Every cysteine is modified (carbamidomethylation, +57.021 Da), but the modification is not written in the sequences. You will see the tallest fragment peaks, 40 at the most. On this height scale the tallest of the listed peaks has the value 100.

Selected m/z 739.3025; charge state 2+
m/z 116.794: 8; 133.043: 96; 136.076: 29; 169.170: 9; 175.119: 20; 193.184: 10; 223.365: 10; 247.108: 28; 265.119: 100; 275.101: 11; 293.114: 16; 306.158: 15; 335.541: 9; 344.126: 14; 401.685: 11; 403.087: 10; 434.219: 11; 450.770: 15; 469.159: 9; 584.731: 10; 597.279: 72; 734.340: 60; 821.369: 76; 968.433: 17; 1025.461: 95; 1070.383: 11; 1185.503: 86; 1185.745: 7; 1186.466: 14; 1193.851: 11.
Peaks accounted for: {"175.119": "y1", "306.158": "y2", "434.219": "y3", "597.279": "y4", "734.340": "y5", "821.369": "y6", "968.433": "y7", "1025.461": "y8", "1185.503": "y9", "293.114": "b2", "584.731": "y9-NH3(2+)", "275.101": "b2-H2O", "265.119": "a2", "133.043": "immonium C(cam)", "136.076": "immonium Y"}
Interpretation: EYCGFSHYQMR
Reliability: 99%
Next best: -
Elemental formula: C64H88N18O19S2
Cleavages seen: 9 of 10
Organism: Nitrososphaera viennensis
Neutral mass: 1476.590 Da
Residues whose order the peaks leave open: E1-Y2

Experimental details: The biological material was derived from Nitrososphaera viennensis EN76. Sample details: strain: EN76; material: cells; treatment: copper limitation (TETA chelator); time: 13 days; extract: TRIzol protein extract. The proteins underwent trypsin digestion. Run on Q Exactive Plus. These are deconvoluted peaks, so an ion of higher charge, the precursor included, can appear at its 1+ m/z.